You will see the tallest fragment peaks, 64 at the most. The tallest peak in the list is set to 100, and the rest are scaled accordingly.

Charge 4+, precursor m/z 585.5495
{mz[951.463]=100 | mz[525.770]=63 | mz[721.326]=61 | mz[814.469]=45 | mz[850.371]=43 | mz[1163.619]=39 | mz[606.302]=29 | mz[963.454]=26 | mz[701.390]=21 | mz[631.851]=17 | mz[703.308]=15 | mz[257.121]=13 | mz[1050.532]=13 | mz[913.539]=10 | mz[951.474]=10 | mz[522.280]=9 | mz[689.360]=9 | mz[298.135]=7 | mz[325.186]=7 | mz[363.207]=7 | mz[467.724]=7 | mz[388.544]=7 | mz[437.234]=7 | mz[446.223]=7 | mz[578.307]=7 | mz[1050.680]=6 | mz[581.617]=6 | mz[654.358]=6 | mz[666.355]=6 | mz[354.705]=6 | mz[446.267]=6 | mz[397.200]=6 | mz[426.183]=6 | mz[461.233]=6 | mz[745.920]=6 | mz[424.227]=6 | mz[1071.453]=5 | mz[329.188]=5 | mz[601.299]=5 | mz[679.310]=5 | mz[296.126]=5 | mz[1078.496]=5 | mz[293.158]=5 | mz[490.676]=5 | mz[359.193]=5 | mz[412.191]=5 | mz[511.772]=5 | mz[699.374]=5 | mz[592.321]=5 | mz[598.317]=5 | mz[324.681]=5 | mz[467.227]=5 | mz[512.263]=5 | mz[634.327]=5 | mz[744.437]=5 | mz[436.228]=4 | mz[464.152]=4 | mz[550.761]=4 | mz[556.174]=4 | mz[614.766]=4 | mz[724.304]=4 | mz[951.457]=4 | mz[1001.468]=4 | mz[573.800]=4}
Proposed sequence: RLHDVSQDVIVNIEDC(cam)GTLR (confidence 0.99)
Modified residues: carbamidomethylation on C16; Elemental formula: C97H163N31O34S; Calculated monoisotopic mass: 2338.1699 Da; Precursor error: -0.4 ppm; Matched intensity: 55%; Source protein: DNA-directed RNA polymerase subunit beta' (rpoC, A5FIJ4); Location: 814-833; Neutral mass: 2338.169 Da; Residues whose order the peaks leave open: R1-D4, V5-D8, G17-R20
Fragment matches: 951.463 is b8 | 525.770 is b9²⁺ | 721.326 is y6 | 850.371 is y7 | 1163.619 is b10 | 606.302 is y5 | 963.454 is y8 | 631.851 is b11²⁺ | 1050.532 is b9 | 522.280 is b4 | 467.724 is b8-NH3²⁺ | 388.544 is b10³⁺ | 446.267 is y4 | 467.227 is b8-H2O²⁺ | 573.800 is b10-NH3²⁺

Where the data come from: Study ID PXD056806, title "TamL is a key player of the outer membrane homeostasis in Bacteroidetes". The sample was prepared from Flavobacterium johnsoniae. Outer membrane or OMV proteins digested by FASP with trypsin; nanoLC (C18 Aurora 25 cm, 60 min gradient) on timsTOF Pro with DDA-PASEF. The sample: medium: CYE medium. enzyme=trypsin. Spectra were acquired on timsTOF Pro.